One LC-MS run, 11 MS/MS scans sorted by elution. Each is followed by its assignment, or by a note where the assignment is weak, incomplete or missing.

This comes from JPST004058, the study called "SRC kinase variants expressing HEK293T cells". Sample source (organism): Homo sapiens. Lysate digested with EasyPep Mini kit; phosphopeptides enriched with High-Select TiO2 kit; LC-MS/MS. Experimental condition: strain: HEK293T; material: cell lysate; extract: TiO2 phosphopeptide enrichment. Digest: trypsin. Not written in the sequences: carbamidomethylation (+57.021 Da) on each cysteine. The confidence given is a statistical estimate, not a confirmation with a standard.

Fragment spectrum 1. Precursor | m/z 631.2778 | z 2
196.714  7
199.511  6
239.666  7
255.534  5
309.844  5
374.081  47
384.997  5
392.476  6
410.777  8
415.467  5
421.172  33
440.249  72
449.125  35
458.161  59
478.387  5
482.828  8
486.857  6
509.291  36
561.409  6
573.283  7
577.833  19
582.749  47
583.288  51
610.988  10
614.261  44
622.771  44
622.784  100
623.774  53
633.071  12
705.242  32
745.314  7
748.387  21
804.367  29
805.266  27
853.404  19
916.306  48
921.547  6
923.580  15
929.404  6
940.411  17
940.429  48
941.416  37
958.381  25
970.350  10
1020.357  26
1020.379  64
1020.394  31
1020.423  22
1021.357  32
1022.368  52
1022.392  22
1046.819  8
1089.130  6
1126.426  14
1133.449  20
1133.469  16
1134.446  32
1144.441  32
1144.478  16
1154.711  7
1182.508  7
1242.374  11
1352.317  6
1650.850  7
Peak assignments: b4-NH3 at 440.25; y6-H2O++ at 458.16; precursor-NH3++ at 622.77; y5 at 805.27; y6-NH3 at 916.31; b7 at 958.38; y7 at 1020.36; y8 at 1133.45
Peptide: KLSQEEY[+79.9663]ER, probability 0.98

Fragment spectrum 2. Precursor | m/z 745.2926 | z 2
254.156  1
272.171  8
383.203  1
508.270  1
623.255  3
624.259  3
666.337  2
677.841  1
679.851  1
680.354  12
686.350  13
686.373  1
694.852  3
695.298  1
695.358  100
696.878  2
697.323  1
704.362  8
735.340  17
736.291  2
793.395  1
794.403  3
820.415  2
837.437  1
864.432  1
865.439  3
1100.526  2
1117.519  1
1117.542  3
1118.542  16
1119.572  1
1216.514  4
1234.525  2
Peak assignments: b11-H3PO4++ at 623.26; precursor-H2O++ at 736.29
Peptide: S[+79.9663]QGQHWYSSSDK, probability 0.25; alternatively SQGQHWYSSS[+79.9663]DK, probability 0.10; alternatively SQGQHWYS[+79.9663]SSDK, probability 0.10; alternatively SQGQHWYSS[+79.9663]SDK, probability 0.10
Too few site-determining ions to place the modification firmly.

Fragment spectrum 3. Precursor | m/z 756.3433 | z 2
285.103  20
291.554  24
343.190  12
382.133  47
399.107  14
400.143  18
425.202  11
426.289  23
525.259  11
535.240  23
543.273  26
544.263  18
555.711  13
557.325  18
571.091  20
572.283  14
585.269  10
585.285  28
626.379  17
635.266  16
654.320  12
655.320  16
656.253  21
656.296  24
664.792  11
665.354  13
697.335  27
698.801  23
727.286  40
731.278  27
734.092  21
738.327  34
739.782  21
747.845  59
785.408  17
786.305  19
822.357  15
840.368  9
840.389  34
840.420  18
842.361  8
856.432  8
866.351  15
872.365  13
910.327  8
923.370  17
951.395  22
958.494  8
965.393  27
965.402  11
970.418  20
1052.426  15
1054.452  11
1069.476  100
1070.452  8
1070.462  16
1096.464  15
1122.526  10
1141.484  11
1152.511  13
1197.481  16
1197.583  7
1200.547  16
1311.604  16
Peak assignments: b4-H2O at 425.20; y8++ at 535.24; b5 at 544.26; b6-H2O at 654.32; y4 at 656.25; y10++ at 656.30; y5 at 727.29; b7 at 785.41; y6-H2O at 822.36; y6 at 840.37; y7-NH3 at 951.40; y8 at 1069.48; y10 at 1311.60
Peptide: EAIETQLAEY[+79.9663]HK, probability 0.99

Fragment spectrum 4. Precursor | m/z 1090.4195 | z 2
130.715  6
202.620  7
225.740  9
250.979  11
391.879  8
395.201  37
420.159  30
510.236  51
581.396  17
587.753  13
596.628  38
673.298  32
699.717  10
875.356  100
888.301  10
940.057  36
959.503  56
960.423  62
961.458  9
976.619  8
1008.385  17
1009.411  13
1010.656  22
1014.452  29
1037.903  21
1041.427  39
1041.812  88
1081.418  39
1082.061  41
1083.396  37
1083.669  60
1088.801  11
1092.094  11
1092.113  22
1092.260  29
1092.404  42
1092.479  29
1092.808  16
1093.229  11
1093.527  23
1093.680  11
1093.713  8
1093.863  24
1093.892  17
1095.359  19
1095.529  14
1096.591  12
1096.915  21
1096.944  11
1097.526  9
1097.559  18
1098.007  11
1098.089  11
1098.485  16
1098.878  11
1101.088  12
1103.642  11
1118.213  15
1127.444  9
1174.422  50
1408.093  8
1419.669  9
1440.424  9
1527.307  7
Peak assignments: y3 at 395.20; y4 at 510.24; y5 at 673.30; y14++ at 875.36; b9-NH3 at 960.42; precursor-H3PO4++ at 1041.43; precursor-H2O++ at 1081.42; b10 at 1092.48
Peptide: DAEDAVYGRDGY[+79.9663]DYDGYR, probability 0.85; alternatively DAEDAVY[+79.9663]GRDGYDYDGYR, probability 0.05
Too few site-determining ions to place the modification firmly.

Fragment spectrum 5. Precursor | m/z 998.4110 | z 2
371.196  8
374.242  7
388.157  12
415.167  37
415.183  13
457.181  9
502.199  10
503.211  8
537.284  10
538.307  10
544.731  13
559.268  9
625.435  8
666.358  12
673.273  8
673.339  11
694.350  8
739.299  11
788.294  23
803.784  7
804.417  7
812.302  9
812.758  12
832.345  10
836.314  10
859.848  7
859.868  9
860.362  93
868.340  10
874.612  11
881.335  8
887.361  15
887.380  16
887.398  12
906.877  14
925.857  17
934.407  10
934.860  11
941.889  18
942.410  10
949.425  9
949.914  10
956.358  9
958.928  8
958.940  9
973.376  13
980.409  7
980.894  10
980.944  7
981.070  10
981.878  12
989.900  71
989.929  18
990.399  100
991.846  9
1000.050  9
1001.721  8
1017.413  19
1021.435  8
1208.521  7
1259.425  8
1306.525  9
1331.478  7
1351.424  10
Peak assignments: y3 at 374.24; b3 at 415.17; internal-DVEA at 415.18; b4 at 502.20; y5 at 666.36; b6 at 673.27; y12-NH3++ at 739.30; b7 at 788.29; y14++ at 859.85; b14++ at 868.34; b8 at 887.36; precursor-H3PO4++ at 949.43; y7 at 980.41; precursor-NH3++ at 989.90; precursor-NH3++ isotope at 990.40; y9 at 1208.52; y10-NH3 at 1306.53
Peptide: NYHSGNDVEAY[+79.9663]EYLNK, probability 0.70; alternatively NYHSGNDVEAYEY[+79.9663]LNK, probability 0.25
Too few site-determining ions to place the modification firmly.

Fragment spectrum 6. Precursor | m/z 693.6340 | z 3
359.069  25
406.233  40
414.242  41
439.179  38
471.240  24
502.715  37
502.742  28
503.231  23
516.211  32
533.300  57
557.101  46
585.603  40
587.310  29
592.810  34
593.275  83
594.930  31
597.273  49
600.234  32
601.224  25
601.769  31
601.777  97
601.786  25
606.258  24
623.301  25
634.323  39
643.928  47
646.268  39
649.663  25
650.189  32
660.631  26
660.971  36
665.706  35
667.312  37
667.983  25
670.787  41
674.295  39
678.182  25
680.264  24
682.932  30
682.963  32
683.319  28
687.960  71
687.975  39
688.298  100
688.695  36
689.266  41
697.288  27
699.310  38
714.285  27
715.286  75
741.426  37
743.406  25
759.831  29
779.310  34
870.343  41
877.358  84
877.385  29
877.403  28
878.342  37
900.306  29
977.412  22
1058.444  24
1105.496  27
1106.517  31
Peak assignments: y3-H2O at 414.24; b6++ at 439.18; y4 at 533.30; b4 at 600.23; y9++ at 601.78; internal-Y[+79.9663]ENY at 650.19; precursor-H3PO4+++ at 660.97; y10-H2O++ at 674.30; y10++ at 683.32; precursor-NH3+++ at 687.96; precursor-NH3+++ isotope at 688.30; b5 at 714.29; y6-H2O at 743.41; b6 at 877.36; b8-NH3 at 1058.44; y8 at 1105.50
Peptide: KVY[+79.9663]ENYPTY[+79.9663]DLTERK, probability 0.75; alternatively KVYENY[+79.9663]PTY[+79.9663]DLTERK, probability 0.05; alternatively KVY[+79.9663]ENYPT[+79.9663]YDLTERK, probability 0.05
Too few site-determining ions to place the modification firmly.

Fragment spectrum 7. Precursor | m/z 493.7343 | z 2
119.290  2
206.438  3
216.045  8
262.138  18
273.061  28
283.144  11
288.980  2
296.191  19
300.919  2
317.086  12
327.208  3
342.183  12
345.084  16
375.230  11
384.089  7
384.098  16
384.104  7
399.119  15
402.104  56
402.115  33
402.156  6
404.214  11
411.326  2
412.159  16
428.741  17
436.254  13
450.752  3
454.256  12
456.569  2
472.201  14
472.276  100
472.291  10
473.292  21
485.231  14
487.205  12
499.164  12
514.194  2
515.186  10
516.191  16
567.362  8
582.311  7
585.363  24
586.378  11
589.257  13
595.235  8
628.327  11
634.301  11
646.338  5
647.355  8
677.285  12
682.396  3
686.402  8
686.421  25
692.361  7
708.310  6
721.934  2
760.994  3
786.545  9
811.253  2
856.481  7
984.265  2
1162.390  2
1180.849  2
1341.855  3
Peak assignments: y2 at 262.14; a2 at 273.06; y3 at 375.23; b3-H2O at 384.10; b3 at 402.10; y4-H2O at 454.26; y4 at 472.28; b4 at 515.19; y5 at 585.36; y6 at 686.40
Peptide: GY[+79.9663]TIPLDK, probability 0.99

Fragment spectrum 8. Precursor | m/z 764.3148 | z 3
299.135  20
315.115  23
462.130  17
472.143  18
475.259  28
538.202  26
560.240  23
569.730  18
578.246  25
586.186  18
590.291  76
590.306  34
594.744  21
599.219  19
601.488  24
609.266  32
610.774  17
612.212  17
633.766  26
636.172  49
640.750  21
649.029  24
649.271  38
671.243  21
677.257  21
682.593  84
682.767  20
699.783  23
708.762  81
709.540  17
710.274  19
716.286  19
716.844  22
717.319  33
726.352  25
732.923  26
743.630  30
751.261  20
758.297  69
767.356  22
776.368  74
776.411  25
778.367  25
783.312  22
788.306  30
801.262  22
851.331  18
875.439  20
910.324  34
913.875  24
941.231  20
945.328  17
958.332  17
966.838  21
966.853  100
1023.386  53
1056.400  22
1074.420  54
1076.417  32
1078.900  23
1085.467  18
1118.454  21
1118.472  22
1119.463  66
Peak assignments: y4 at 475.26; b11-H2O++ at 578.25; y5 at 590.29; y9++ at 609.27; b12++ at 708.76; b13++ at 758.30; y6 at 776.37; b14++ at 851.33; y7 at 875.44; y17-H2O++ at 1023.39; b10-H2O at 1056.40; b10 at 1074.42; y8 at 1118.47
Peptide: KVY[+79.9663]ASSGDGEVY[+79.9663]VWDVNSR, probability 0.85

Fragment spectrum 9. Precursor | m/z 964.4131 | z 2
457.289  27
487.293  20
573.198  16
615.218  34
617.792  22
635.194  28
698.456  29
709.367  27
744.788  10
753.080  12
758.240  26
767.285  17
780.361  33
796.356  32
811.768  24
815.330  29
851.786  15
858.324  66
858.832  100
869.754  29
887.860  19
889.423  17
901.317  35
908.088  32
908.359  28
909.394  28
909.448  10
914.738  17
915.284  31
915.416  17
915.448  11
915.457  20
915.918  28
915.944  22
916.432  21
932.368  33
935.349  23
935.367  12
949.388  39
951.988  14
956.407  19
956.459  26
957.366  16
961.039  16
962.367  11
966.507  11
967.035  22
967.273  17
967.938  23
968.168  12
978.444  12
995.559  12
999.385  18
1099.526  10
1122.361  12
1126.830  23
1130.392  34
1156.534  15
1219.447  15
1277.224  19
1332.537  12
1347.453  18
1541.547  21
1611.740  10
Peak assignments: b6 at 709.37; y13++ at 858.32; y13++ isotope at 858.83; b8 at 909.45; precursor-H3PO4++ at 915.42; precursor-H3PO4++ isotope at 915.92; y8-H2O at 1130.39; y9 at 1219.45
Peptide: LVPFDHAESTY[+79.9663]GLY[+79.9663]R, probability 0.35; alternatively LVPFDHAES[+79.9663]TY[+79.9663]GLYR, probability 0.25; alternatively LVPFDHAES[+79.9663]TYGLY[+79.9663]R, probability 0.15; alternatively LVPFDHAEST[+79.9663]Y[+79.9663]GLYR, probability 0.10
Too few site-determining ions to place the modification firmly.

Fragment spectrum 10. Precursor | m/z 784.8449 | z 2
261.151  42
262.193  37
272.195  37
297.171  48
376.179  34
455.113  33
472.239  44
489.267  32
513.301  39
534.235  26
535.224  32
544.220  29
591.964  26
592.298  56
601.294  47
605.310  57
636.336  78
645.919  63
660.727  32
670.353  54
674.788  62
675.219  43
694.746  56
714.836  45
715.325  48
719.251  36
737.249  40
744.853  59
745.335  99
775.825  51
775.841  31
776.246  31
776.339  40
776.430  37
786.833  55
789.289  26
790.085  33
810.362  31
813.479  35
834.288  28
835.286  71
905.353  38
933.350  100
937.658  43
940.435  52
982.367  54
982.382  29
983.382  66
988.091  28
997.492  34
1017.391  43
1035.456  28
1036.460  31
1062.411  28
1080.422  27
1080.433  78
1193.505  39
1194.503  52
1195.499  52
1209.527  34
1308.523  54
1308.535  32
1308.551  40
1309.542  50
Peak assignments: y3 at 376.18; y4-NH3 at 472.24; y4 at 489.27; b4 at 534.24; y5 at 636.34; precursor-H2O++ at 775.84; precursor-NH3++ at 776.34; b6 at 834.29; a7 at 905.35; b7 at 933.35; y8 at 1035.46; y8 isotope at 1036.46; b8-H2O at 1062.41; b8 at 1080.42; b9 at 1193.51; b9 isotope at 1194.50; b9 2nd isotope at 1195.50; b10 at 1308.54; b10 isotope at 1309.54
Peptide: DRFDGY[+79.9663]VFLDNK, probability 0.99

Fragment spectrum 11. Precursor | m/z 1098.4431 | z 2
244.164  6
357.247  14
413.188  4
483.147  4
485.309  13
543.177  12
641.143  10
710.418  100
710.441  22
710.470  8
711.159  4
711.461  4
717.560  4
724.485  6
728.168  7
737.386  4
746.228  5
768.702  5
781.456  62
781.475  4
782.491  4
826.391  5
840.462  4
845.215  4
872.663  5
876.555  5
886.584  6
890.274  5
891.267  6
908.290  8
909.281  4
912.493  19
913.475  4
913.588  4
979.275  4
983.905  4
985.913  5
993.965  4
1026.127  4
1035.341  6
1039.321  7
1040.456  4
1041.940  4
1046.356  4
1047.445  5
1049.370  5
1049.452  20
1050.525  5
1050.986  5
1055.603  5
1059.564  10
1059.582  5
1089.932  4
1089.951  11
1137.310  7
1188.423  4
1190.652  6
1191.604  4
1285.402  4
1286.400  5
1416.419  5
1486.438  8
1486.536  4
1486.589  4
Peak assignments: y2 at 244.16; y3 at 357.25; y5 at 485.31; b5-H3PO4 at 543.18; b5 at 641.14; y8 at 710.42; b6-NH3 at 711.16; b6 at 728.17; y9 at 781.46; b8-H3PO4 at 908.29; y10 at 912.49; y18++ at 983.91; b9-H3PO4 at 1039.32; precursor-H3PO4++ at 1049.45; y11 at 1059.56; precursor-NH3++ at 1089.93; b9 at 1137.31; b12 at 1486.44
Peptide: DNDS[+79.9663]ESDYMFMAPGAGAIPK, probability 0.90; alternatively DNDSES[+79.9663]DYMFMAPGAGAIPK, probability 0.05
Too few site-determining ions to place the modification firmly.